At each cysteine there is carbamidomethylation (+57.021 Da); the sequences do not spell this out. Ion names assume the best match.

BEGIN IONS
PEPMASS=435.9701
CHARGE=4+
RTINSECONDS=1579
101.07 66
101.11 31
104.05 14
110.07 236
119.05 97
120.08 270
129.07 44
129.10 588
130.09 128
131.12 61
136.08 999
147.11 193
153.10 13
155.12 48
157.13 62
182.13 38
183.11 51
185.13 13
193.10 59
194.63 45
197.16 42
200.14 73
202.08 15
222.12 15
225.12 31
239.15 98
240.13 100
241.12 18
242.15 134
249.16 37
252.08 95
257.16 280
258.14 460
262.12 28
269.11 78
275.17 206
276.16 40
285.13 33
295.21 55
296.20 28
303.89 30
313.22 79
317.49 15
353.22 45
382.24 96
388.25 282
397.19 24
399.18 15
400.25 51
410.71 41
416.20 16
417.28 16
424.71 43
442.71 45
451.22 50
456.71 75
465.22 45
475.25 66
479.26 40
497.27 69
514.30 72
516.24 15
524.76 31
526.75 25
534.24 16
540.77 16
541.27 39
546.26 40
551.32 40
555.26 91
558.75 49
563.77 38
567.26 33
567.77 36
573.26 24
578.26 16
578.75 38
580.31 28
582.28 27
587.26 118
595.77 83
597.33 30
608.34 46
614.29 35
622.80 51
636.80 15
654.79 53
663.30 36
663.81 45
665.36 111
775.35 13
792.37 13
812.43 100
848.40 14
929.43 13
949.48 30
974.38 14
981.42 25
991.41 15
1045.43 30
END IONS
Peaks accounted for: y1 +K (147.11) | y2 +Q (275.17) | y3 +I (388.25) | y3++ (194.63) | y4 +Y (551.32) | y4++ (276.16) | y5 +G (608.34) | y6 +G (665.36) | y7 +F (812.43) | y8 +H (949.48) | y8++ (475.25) | y9++ +M (540.77) | y10++ +M(+15.99) (614.29) | b2 +KA (200.14) | b3 +L (313.22) | b4 +S (400.25) | b5 +N (514.30) | b7 +M(+15.99)M (792.37) | b8 +H (929.43) | b8++ (465.22) | b10++ +FG (567.26) | b11++ +G (595.77) | y1-H2O (129.10) | y1-NH3 (130.09) | y2-H2O (257.16) | y2-NH3 (258.14) | y10-CH4SO++ (582.28) | b2-H2O (182.13) | b2-NH3 (183.11) | b3-H2O (295.21) | b3-NH3 (296.20) | b4-H2O (382.24) | b5-NH3 (497.27) | b6-CH4SO (597.33) | b7-NH3 (775.35) | b8-NH3++ (456.71) | b10-NH3++ (558.75) | b11-NH3++ (587.26) | a1 (101.11) | AL-CO internal (157.13) | AL internal (185.13) | SN internal (202.08) | IQ internal (242.15) | FGG internal (262.12) | MH internal (269.11) | HF internal (285.13) | HFGG internal (399.18) | imm. Q (101.07) | imm. M (104.05) | imm. H (110.07) | imm. F (120.08) | imm. Y (136.08) | b10++ isotope (567.77)
Peptide matches: {"KALSNM(+15.99)MHFGGYIQK": "70%", "KALSNMM(+15.99)HFGGYIQK": "30%"}
Source protein: Troponin T, cardiac muscle (TNNT2, P45379)
Protein's organism: Homo sapiens
Observed mass: 1739.851 Da

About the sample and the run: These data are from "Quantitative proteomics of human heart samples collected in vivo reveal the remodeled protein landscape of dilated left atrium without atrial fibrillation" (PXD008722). Organism: Homo sapiens. Conditions of this sample: material: right atrium biopsy; clinical group: mitral valve regurgitation; fraction: 6. Peptides were produced with trypsin as the protease. Tandem mass spectra were obtained on Q Exactive by means of HCD fragmentation.